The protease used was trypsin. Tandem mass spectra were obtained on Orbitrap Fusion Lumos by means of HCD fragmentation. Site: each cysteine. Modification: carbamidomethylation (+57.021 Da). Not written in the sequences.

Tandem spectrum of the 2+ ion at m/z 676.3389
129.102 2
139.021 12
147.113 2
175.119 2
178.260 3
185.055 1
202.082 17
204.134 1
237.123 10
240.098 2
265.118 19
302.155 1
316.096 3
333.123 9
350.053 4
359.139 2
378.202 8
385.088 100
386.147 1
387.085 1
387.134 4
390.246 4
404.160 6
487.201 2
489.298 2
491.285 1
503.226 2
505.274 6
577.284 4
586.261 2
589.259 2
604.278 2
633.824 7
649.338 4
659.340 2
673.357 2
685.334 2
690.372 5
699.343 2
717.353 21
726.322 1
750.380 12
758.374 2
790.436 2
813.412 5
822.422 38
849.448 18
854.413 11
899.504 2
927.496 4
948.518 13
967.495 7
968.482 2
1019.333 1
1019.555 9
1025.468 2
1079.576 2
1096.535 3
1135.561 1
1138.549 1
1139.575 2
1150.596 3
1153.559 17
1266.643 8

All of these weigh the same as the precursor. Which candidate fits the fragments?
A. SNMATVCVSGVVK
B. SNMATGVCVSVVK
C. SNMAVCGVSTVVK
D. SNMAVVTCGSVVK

D, sequence SNMAVVTCGSVVK.

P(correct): 99%
Explained peaks:
mz,ion
147.113,y1+
489.298,y5+
649.338,y6+
750.380,y7+
849.448,y8+
948.518,y9+
1019.555,y10+
1150.596,y11+
202.082,b2+
333.123,b3+
404.160,b4+
503.226,b5+
129.102,y1-H2O+
185.055,b2-NH3+
316.096,b3-NH3+
386.147,b4-H2O+
387.134,b4-NH3+
685.334,b7-H2O+
302.155,int. MAV